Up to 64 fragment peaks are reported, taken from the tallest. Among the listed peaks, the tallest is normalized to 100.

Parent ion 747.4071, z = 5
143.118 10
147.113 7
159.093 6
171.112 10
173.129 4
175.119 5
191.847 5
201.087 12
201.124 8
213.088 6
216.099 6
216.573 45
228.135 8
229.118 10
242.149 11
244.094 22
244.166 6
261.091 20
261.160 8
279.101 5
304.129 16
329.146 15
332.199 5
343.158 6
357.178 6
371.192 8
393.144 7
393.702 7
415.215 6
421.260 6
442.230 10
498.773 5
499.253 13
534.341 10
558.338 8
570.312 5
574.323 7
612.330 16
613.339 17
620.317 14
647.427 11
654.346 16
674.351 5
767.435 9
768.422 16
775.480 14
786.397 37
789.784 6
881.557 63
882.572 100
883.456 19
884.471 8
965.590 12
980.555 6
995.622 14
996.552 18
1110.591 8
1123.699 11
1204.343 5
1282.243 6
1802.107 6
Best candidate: LALHVLQQQGLIPEHVESRPLYSPLQPDIEQGK
Match confidence: 0.60
Also possible: -
Neutral mass: 3731.999 Da
Ion assignments:
y1: 147.113
y7 2+: 393.702
b5: 534.341
y5: 574.323
b6: 647.427
b7: 775.480
y7: 786.397
Looks chimeric with: AVAEQIPLLVQGVR, 2+, precursor 746.95. Ions: b2 171.112, y1 175.119, b3 242.149, b4 371.192, b5 499.253, y5 558.338, y8 881.557

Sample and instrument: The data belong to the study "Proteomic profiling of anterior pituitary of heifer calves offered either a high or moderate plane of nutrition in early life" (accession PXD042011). The analysed material came from Bos taurus. The digestion used trypsin. The fragmentation method was HCD, and the measurements were made on Q Exactive HF.